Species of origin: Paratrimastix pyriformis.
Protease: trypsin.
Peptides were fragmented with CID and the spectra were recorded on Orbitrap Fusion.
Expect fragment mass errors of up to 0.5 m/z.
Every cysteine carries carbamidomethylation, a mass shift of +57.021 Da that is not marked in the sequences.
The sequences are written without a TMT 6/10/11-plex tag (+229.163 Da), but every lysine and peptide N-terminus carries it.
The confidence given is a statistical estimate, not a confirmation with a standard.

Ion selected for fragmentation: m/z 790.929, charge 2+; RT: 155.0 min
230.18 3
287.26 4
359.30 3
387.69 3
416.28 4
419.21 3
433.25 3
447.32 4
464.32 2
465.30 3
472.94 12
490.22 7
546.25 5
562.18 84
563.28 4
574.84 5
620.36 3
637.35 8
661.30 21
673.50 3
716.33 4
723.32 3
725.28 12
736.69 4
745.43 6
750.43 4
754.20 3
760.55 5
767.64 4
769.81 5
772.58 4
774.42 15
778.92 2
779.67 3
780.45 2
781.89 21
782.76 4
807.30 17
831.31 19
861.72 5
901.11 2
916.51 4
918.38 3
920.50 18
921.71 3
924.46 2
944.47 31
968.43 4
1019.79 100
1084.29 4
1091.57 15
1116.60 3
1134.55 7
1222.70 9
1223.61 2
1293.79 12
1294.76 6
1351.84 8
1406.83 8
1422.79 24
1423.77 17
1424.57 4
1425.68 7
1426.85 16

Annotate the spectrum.
359.30 -> y3 +ALR; 490.22 -> y4 +M; 637.35 -> y5 +F; 750.43 -> y6 +L; 807.30 -> y7 +G; 920.50 -> y8 +L; 1019.79 -> y9 +V; 1134.55 -> y10 +D; 287.26 -> b1 +G; 447.32 -> b2 +C; 562.18 -> b3 +D; 661.30 -> b4 +V; 774.42 -> b5 +L; 831.31 -> b6 +G; 944.47 -> b7 +L; 1091.57 -> b8 +F; 1222.70 -> b9 +M; 1293.79 -> b10 +A; 1406.83 -> b11 +L; 620.36 -> y5-NH3; 1116.60 -> y10-H2O; 419.21 -> a2; 916.51 -> a7; 781.89 -> precursor-H2O 2+; 563.28 -> b3 13C; 1223.61 -> b9 13C

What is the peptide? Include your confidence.
GCDVLGLFMALR (99%)